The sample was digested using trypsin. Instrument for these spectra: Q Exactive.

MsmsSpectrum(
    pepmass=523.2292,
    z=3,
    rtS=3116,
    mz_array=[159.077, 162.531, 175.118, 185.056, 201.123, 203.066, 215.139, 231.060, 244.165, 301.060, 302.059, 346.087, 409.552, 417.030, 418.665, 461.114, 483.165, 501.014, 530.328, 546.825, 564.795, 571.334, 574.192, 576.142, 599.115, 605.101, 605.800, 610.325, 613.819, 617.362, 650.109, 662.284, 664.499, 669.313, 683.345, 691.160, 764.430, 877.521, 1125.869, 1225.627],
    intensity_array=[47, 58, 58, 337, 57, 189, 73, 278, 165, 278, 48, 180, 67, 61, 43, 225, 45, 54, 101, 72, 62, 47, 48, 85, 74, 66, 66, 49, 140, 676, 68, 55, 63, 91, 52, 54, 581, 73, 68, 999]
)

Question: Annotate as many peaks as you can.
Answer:
mz,ion
244.165,y2
530.328,y5
617.362,y6
764.430,y7
877.521,y8
669.313,y12 2+
231.060,b2
346.087,b3
461.114,b4
576.142,b5
691.160,b6
203.066,a2
159.077,int SA

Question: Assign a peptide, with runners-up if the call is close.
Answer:
- DDDDDDLFSSAKPK (confidence 99%)

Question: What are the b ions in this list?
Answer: b2, b3, b4, b5 and b6.

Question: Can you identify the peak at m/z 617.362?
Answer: m/z 617.362, ion y6, the last 6 residues (SSAKPK), charge 1+.

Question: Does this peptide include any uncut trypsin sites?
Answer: No, none.

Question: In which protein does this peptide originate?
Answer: WASH complex subunit 2-like isoform X1 (LOC113112942, A0A6P6QMB3, Carassius auratus), residues 959 to 972.